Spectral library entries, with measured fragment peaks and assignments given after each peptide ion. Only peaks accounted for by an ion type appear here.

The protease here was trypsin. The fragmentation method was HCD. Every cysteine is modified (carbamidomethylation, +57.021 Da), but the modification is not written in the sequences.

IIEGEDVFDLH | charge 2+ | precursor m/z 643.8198
156.077 (0.351) [y1+]
199.181 (1.000) [a2+]
215.140 (0.117) [int(IE-CO)]
227.176 (0.357) [b2+]
243.135 (0.123) [int(IE)]
269.162 (0.194) [y2+]
362.173 (0.050) [int(DVF)]
384.192 (0.091) [y3+]
431.144 (0.060) [int(EGED)]
531.256 (0.198) [y4+]
630.329 (0.060) [y5+]
931.421 (0.213) [y8+]
1042.446 (0.160) [y9-H2O+]
1060.462 (0.296) [y9+]
Estimated confidence: firm